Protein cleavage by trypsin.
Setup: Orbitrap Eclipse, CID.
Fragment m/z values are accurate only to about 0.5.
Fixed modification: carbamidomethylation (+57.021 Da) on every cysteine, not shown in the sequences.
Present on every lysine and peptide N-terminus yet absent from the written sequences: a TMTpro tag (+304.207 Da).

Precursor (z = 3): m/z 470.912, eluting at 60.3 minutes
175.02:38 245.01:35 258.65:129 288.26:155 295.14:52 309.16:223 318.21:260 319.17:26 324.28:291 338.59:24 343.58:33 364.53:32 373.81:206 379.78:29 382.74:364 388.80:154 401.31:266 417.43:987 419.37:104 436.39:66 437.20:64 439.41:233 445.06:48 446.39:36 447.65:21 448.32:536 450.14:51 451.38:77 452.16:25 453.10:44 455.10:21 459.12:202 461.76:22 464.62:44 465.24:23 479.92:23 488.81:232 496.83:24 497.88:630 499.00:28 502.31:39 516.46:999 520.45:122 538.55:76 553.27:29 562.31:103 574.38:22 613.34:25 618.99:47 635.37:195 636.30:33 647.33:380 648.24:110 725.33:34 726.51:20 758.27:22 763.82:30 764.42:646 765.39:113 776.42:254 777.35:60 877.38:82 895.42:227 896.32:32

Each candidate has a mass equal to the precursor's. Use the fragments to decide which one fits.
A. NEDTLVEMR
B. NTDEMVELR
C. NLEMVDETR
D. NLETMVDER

B
How many b and y ions does each candidate match? 7 for A, 16 for B, 5 for C and 3 for D.

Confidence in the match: 0.99
Peak annotations: y1 = 175.02, y2 = 288.26, y3 = 417.43, y4 = 516.46, y4++ = 258.65, y5 = 647.33, y5++ = 324.28, y6 = 776.42, y6++ = 388.80, y7++ = 446.39, y8++ = 496.83, b1 = 419.37, b2 = 520.45, b3 = 635.37, b3++ = 318.21, b4 = 764.42, b4++ = 382.74, b5 = 895.42, b5++ = 448.32, b6++ = 497.88, b7++ = 562.31, b8++ = 618.99, b2-H2O = 502.31, b4-H2O++ = 373.81, b5-H2O = 877.38, b5-H2O++ = 439.41, b3 13C = 636.30, y5 13C = 648.24, b4 13C = 765.39, y6 13C = 777.35, b5 13C = 896.32